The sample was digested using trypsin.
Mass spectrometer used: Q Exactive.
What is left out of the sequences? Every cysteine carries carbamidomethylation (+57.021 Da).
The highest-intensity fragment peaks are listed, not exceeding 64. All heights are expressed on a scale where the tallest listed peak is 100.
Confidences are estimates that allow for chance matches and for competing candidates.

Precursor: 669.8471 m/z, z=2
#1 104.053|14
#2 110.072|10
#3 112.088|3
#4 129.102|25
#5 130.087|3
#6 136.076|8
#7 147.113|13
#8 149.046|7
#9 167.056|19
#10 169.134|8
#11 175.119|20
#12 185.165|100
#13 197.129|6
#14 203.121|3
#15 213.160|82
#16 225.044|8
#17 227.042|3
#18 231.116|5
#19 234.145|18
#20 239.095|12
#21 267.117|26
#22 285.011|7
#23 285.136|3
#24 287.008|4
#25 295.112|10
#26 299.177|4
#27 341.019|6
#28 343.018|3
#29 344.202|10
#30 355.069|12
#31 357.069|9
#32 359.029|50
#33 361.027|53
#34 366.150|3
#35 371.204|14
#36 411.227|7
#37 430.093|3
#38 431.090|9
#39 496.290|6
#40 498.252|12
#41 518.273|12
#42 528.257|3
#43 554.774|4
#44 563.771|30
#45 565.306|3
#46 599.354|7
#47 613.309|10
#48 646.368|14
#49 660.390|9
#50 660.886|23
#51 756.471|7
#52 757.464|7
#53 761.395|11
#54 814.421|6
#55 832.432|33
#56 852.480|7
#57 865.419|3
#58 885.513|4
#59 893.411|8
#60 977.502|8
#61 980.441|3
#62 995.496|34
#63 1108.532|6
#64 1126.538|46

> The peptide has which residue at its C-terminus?
Lysine (K)

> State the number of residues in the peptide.
11 residues.

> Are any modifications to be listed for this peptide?
No, none to report.

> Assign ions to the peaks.
ion	m/z
y1 +K	147.113
y2 +S	234.145
y3 +H	371.204
y4 +F	518.273
y5 +K	646.368
y6 +D	761.395
y7 +A	832.432
y8 +Y	995.496
y8²⁺	498.252
y9 +M	1126.538
y9²⁺	563.771
y10²⁺ +V	613.309
b2 +LV	213.160
b3 +M	344.202
y1-H2O	129.102
y1-NH3	130.087
y7-H2O	814.421
y9-H2O	1108.532
a2	185.165
int VM-CO	203.121
int VM	231.116
int MY-CO	267.117
int FH	285.136
int MY	295.112
int MYA	366.150
int DKFH	528.257
immonium M	104.053
immonium H	110.072
immonium Y	136.076

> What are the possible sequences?
#1 LVMYADKFHSK, 0.99

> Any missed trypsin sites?
1 skipped, after K7.

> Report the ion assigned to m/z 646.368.
Identity of m/z 646.368: y5 - the last 5 residues (KFHSK), charge 1+.